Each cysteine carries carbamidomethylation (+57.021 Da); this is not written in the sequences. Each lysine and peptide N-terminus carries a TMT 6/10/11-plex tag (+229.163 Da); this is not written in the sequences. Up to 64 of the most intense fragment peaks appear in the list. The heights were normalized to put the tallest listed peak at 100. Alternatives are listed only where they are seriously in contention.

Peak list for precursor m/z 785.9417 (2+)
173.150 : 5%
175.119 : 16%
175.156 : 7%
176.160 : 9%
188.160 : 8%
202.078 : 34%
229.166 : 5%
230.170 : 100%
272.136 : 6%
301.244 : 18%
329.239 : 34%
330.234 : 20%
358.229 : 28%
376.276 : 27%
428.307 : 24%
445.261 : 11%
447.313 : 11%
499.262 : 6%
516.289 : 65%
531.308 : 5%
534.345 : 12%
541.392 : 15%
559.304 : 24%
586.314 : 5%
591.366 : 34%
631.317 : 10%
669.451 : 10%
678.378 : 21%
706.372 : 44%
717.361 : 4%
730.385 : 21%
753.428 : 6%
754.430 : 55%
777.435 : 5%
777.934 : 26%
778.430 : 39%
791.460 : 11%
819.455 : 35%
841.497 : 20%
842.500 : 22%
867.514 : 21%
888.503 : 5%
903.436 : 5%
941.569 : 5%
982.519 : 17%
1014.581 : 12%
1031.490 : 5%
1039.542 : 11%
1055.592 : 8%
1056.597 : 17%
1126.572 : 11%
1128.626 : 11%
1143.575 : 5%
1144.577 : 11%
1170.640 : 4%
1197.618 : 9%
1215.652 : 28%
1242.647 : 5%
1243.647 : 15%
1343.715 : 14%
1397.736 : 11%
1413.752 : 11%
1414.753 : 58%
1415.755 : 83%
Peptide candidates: {"VVLQGDVN[Deamidated]NLNR": 0.99}
Elemental formula: C64[13C]4H116N19[15N]O22
Intensity explained: 30%
Cleavages seen: 8 of 11
Protein: Glycerol acyltransferase (EU348_03815, A0A411DJ14)
Precursor neutral mass: 1569.869 Da
Residues the ladder does not order: G5-D6, N9-N11
Assignments:
* 175.119 = y_1
* 230.170 = cleaved tag
* 272.136 = y_2-NH3
* 301.244 = a_1
* 329.239 = b_1
* 428.307 = b_2
* 499.262 = y_4-NH3
* 516.289 = y_4
* 541.392 = b_3
* 631.317 = y_5
* 669.451 = b_4
* 730.385 = y_6
* 777.435 = parent-NH3++
* 841.497 = b_6
* 1055.592 = b_8
* 1143.575 = y_10
* 1242.647 = y_11

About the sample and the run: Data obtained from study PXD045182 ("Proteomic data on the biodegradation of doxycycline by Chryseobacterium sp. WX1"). Organism of origin: Chryseobacterium sp. P567. Sample details: strain: WX1; material: cells; time: 24 h; medium: doxycycline degradation medium. Digest: trypsin. Setup: Orbitrap Exploris 480, HCD.